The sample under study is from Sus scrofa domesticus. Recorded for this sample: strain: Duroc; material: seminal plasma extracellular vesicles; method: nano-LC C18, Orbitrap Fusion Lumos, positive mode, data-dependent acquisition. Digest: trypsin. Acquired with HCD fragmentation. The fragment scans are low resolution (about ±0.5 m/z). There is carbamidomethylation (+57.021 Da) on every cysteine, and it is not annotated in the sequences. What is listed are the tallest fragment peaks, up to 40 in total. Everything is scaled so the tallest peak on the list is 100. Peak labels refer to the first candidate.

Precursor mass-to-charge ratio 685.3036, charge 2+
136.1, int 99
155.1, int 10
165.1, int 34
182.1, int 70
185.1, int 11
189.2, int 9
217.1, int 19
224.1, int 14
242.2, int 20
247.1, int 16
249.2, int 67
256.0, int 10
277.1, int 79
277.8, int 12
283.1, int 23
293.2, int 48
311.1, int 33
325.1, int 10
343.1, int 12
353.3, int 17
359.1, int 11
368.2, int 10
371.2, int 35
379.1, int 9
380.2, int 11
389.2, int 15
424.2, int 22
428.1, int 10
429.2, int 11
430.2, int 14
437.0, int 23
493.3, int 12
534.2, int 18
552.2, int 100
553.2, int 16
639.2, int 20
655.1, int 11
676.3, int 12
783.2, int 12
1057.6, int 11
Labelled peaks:
- immonium Y, 136.1
- y1-NH3, 165.1
- y1, 182.1
- a2, 249.2
- b2, 277.1
- y2, 311.1
- y3-H2O, 380.2
- b3, 424.2
- y5-H2O, 534.2
- y5, 552.2
- y5+i, 553.2
- y6, 639.2
- precursor-H2O²⁺, 676.3
- y8, 783.2
Best match: IYFYGSSPGSEY
How sure: 0.99
Elemental formula: C65H84N12O21
Monoisotopic mass: 1368.5874 Da
Error: +3.8 ppm
Intensity explained: 59%
Backbone bonds with an ion: 7 of 11
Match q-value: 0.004
Order not fixed by the main ion series: I1-Y2, G5-S6, P8-S10